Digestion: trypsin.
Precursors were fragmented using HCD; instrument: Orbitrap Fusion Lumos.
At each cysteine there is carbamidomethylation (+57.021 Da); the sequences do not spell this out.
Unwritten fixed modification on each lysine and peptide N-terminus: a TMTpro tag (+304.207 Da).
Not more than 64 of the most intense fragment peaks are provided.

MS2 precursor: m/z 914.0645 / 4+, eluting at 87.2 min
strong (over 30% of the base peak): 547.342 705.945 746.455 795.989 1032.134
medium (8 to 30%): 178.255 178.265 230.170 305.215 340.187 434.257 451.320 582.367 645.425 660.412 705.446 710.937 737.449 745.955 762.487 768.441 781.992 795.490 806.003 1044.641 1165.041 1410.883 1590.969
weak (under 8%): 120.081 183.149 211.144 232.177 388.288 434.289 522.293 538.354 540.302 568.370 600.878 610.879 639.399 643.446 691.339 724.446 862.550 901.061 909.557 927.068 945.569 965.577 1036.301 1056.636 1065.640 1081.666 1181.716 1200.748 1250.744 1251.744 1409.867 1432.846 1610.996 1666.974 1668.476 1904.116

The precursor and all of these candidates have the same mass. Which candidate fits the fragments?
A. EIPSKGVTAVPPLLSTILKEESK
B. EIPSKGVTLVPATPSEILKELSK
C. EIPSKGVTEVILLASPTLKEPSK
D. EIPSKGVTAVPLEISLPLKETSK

D: EIPSKGVTAVPLEISLPLKETSK. How many b and y ions match? 14 for A, 11 for B, 11 for C and 28 for D.

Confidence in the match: confident
Matched peaks: 183.15 internal IP-CO | 211.14 internal IP | 305.22 whole tag | 340.19 internal PLE | 434.26 b1+ | 451.32 y1+ | 538.35 y2+ | 540.30 internal PLEIS | 547.34 b2+ | 582.37 b5++ | 600.88 y5++ | 610.88 b6++ | 639.40 y3+ | 643.45 internal PLK | 660.41 b7++ | 705.95 y7++ | 710.94 b8++ | 737.45 b9-H2O++ | 746.46 b9++ | 762.49 y8++ | 768.44 y4+ | 795.99 b10++ | 806.00 y9++ | 862.55 y10++ | 901.06 b12++ | 909.56 p-H2O++++ | 927.07 y11++ | 965.58 b13++ | 1032.13 y13++ | 1036.30 y21+++ | 1056.64 b15-H2O++ | 1065.64 b15++ | 1081.67 y14++ | 1200.75 y5+ | 1410.88 y7+ | 1590.97 b10+ | 1611.00 y9+